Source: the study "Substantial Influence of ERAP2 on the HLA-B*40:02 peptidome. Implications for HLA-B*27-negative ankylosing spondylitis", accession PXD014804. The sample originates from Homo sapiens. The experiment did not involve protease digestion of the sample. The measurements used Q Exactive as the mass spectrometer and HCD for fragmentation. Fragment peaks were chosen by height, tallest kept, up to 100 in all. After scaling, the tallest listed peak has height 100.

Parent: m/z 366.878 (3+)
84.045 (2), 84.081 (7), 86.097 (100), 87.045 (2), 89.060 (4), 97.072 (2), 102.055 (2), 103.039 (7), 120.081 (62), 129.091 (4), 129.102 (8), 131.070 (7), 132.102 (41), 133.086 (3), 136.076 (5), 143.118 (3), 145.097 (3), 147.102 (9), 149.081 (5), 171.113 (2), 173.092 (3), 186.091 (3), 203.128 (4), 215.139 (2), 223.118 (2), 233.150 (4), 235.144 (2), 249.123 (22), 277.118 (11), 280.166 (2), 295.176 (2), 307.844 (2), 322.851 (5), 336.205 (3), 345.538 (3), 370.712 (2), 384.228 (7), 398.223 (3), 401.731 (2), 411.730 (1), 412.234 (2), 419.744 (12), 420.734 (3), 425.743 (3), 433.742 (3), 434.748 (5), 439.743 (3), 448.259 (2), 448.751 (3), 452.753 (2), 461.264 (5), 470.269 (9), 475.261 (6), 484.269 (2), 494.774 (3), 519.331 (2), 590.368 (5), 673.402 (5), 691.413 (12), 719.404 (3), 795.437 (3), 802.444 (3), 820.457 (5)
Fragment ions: {"132.102": "y1", "233.150": "y2", "277.118": "b2", "795.437": "b6", "398.223": "b6(2+)", "433.742": "b7(2+)", "484.269": "b8(2+)", "215.139": "y2-18", "475.261": "b8-18(2+)", "249.123": "a2", "143.118": "int(VA-28)", "145.097": "int(AT-28)", "171.113": "int(VA)", "173.092": "int(AT)", "519.331": "int(KKYV)", "84.045": "immonium E-18", "84.081": "immonium K-17", "86.097": "immonium L/I", "102.055": "immonium E", "120.081": "immonium F", "136.076": "immonium Y"}
Sequence: FEKKYVATL (prob. 95%)
Formula: C53H83N11O14
Share of listed intensity explained: 62%
Backbone bonds with an ion: 4 of 8
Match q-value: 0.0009
Measured neutral mass: 1097.612 Da